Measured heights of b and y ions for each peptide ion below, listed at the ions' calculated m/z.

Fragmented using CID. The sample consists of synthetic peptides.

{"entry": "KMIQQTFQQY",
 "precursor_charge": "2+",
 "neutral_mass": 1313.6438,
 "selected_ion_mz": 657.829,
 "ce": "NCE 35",
 "data": [[260.143, 3, "b2+"], [310.140, 28, "y2+"], [373.227, 25, "b3+"], [438.198, 15, "y3+"], [439.234, 6, "b7++"], [501.285, 23, "b4+"], [503.263, 19, "b8++"], [567.292, 100, "b9++"], [585.267, 18, "y4+"], [629.344, 38, "b5+"], [686.314, 18, "y5+"], [730.392, 30, "b6+"], [814.373, 17, "y6+"], [877.460, 65, "b7+"], [942.432, 22, "y7+"], [1005.519, 88, "b8+"], [1055.516, 4, "y8+"], [1133.577, 9, "b9+"]]}

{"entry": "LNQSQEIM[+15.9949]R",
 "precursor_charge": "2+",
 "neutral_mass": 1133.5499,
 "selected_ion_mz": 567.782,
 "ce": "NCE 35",
 "data": [[175.119, 18, "y1+"], [228.134, 17, "b2+"], [322.154, 28, "y2+"], [346.673, 3, "y5++"], [356.193, 21, "b3+"], [390.189, 3, "y6++"], [435.238, 40, "y3+"], [443.225, 16, "b4+"], [454.219, 45, "y7++"], [511.240, 56, "y8++"], [692.340, 45, "y5+"], [700.326, 13, "b6+"], [779.372, 100, "y6+"], [813.410, 9, "b7+"], [907.430, 56, "y7+"], [960.445, 31, "b8+"], [1021.473, 2, "y8+"]]}

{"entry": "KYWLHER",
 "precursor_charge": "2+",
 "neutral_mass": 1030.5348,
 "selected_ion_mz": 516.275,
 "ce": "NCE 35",
 "data": [[175.119, 9, "y1+"], [292.166, 9, "b2+"], [304.162, 8, "y2+"], [370.696, 6, "y5++"], [429.219, 4, "b6++"], [441.220, 33, "y3+"], [452.227, 65, "y6++"], [478.245, 9, "b3+"], [554.305, 32, "y4+"], [591.329, 9, "b4+"], [728.388, 6, "b5+"], [740.384, 100, "y5+"], [857.430, 16, "b6+"], [903.447, 87, "y6+"]]}

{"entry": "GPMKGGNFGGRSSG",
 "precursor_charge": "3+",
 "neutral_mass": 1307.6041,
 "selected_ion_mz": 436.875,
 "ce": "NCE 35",
 "data": [[155.081, 6, "b2+"], [163.071, 1, "y2+"], [232.117, 2, "y5++"], [260.627, 26, "y6++"], [286.122, 4, "b3+"], [321.655, 5, "b7++"], [334.162, 32, "y7++"], [391.183, 6, "y8++"], [395.189, 19, "b8++"], [406.204, 14, "y4+"], [414.217, 8, "b4+"], [419.694, 9, "y9++"], [423.700, 5, "b9++"], [448.204, 2, "y10++"], [463.226, 42, "y5+"], [471.238, 2, "b5+"], [512.252, 19, "y11++"], [520.247, 100, "y6+"], [528.260, 3, "b6+"], [530.261, 7, "b11++"], [573.777, 3, "b12++"], [577.772, 53, "y12++"], [617.293, 6, "b13++"], [626.299, 4, "y13++"], [642.303, 21, "b7+"], [667.316, 7, "y7+"], [789.371, 8, "b8+"]]}

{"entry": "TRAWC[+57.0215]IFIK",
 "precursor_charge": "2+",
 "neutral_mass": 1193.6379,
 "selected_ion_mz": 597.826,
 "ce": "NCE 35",
 "data": [[258.156, 5, "b2+"], [260.197, 13, "y2+"], [260.678, 2, "y4++"], [329.193, 2, "b3+"], [338.155, 7, "b5++"], [394.697, 12, "b6++"], [407.265, 21, "y3+"], [468.231, 22, "b7++"], [469.252, 2, "y7++"], [515.273, 9, "b4+"], [520.349, 10, "y4+"], [524.773, 2, "b8++"], [547.302, 5, "y8++"], [675.303, 14, "b5+"], [680.380, 7, "y5+"], [788.387, 57, "b6+"], [866.459, 4, "y6+"], [935.456, 100, "b7+"], [937.496, 20, "y7+"], [1048.540, 86, "b8+"]]}

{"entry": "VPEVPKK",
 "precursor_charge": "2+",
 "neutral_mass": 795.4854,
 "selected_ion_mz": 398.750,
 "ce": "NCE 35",
 "data": [[147.113, 3, "y1+"], [197.128, 6, "b2+"], [300.689, 2, "y5++"], [325.697, 2, "b6++"], [326.171, 5, "b3+"], [349.216, 100, "y6++"], [372.261, 8, "y3+"], [425.239, 5, "b4+"], [471.329, 5, "y4+"], [600.372, 15, "y5+"], [650.387, 9, "b6+"], [697.424, 12, "y6+"]]}

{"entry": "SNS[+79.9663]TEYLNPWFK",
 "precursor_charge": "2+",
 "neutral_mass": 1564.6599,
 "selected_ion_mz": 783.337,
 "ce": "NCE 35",
 "data": [[294.181, 4, "y2+"], [369.081, 1, "b3+"], [470.128, 4, "b4+"], [480.261, 3, "y3+"], [484.255, 5, "y7++"], [577.313, 100, "y4+"], [599.171, 17, "b5+"], [682.800, 4, "y10++"], [691.356, 72, "y5+"], [739.821, 19, "y11++"], [762.234, 11, "b6+"], [804.440, 26, "y6+"], [875.318, 13, "b7+"], [967.504, 38, "y7+"], [989.361, 14, "b8+"], [1086.414, 1, "b9+"], [1096.546, 13, "y8+"], [1197.594, 8, "y9+"], [1272.493, 2, "b10+"], [1364.592, 6, "y10+"], [1419.562, 6, "b11+"]]}

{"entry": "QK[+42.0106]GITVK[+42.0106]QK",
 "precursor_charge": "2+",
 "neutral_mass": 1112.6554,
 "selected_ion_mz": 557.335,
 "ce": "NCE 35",
 "data": [[275.171, 9, "y2+"], [285.666, 2, "b5++"], [299.171, 11, "b2+"], [335.200, 2, "b6++"], [356.193, 3, "b3+"], [408.253, 1, "y7++"], [445.277, 40, "y3+"], [469.277, 7, "b4+"], [484.282, 3, "b8++"], [493.306, 7, "y8++"], [544.345, 19, "y4+"], [570.325, 2, "b5+"], [645.393, 100, "y5+"], [669.393, 4, "b6+"], [758.477, 9, "y6+"], [815.499, 46, "y7+"], [839.499, 5, "b7+"], [967.557, 9, "b8+"], [985.604, 6, "y8+"]]}

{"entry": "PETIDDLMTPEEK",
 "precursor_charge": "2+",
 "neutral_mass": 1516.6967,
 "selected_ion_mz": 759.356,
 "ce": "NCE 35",
 "data": [[227.103, 8, "b2+"], [276.155, 10, "y2+"], [328.150, 14, "b3+"], [405.198, 2, "y3+"], [424.215, 2, "y7++"], [441.234, 9, "b4+"], [481.729, 2, "y8++"], [502.251, 100, "y4+"], [539.242, 3, "y9++"], [556.261, 32, "b5+"], [595.784, 1, "y10++"], [603.298, 72, "y5+"], [646.308, 6, "y11++"], [671.288, 29, "b6+"], [710.829, 7, "y12++"], [734.339, 46, "y6+"], [784.372, 10, "b7+"], [847.423, 39, "y7+"], [915.413, 19, "b8+"], [962.450, 53, "y8+"], [1016.461, 36, "b9+"], [1077.477, 65, "y9+"], [1190.561, 25, "y10+"], [1242.556, 12, "b11+"], [1291.609, 71, "y11+"], [1371.598, 12, "b12+"], [1420.651, 3, "y12+"]]}